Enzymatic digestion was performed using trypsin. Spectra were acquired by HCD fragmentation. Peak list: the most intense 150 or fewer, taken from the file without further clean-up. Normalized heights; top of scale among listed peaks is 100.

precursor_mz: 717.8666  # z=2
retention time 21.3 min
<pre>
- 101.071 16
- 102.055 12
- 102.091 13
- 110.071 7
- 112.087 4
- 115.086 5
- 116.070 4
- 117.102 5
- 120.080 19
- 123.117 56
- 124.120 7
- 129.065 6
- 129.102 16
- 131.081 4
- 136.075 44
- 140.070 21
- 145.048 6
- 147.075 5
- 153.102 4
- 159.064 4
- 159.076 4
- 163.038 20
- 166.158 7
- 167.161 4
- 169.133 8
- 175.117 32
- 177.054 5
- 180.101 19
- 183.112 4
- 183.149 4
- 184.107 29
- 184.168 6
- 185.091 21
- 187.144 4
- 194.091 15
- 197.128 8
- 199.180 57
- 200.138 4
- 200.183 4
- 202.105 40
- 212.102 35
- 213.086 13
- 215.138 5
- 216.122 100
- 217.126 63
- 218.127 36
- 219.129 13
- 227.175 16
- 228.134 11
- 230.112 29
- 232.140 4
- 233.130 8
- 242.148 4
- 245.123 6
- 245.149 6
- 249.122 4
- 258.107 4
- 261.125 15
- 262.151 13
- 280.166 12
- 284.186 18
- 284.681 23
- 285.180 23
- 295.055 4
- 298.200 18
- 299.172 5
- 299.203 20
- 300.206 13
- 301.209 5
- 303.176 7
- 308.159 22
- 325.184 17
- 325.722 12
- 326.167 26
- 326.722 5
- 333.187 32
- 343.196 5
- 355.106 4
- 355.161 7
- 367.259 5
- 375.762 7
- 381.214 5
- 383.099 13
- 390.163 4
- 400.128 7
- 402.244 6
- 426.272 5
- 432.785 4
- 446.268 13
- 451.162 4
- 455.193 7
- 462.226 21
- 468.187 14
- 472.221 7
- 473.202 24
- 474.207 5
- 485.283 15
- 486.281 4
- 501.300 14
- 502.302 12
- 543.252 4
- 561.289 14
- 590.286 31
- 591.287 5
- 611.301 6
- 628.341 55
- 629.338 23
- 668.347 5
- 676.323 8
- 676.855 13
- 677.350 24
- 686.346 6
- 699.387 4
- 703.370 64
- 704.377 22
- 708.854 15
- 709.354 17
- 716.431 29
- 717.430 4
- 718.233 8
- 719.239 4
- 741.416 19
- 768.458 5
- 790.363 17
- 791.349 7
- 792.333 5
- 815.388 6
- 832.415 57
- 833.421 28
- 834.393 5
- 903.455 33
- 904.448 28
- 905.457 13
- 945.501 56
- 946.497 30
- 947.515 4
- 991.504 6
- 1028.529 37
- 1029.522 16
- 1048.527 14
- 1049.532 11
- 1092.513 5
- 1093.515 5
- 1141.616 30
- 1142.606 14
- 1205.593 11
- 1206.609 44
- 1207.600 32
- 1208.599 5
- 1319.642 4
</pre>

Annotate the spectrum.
{"175.12": "y1 +R", "262.15": "y2 +S", "333.19": "y3 +A", "462.23": "y4 +E", "590.29": "y5 +Q", "703.37": "y6 +L", "832.42": "y7 +E", "945.50": "y8 +L", "1092.51": "y9 +M(ox)", "1205.59": "y10 +L", "230.11": "b2 +QT", "343.20": "b3 +L", "245.12": "y2-NH3", "686.35": "y6-NH3", "815.39": "y7-NH3", "1028.53": "y9-CH4SO", "1141.62": "y10-CH4SO", "212.10": "b2-H2O", "213.09": "b2-NH3", "325.18": "b3-H2O", "326.17": "b3-NH3", "472.22": "b4-H2O", "473.20": "b4-NH3", "101.07": "a1", "708.85": "parent-H2O++", "709.35": "parent-NH3++", "102.06": "Imm-E", "112.09": "Imm-R-NH3", "474.21": "b4-NH3 M+1", "591.29": "y5 M+1", "704.38": "y6 M+1", "833.42": "y7 M+1", "946.50": "y8 M+1", "1093.52": "y9 M+1"}

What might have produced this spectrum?
QTLM(ox)LELQEASR
Certainty: very strong
Could also be: none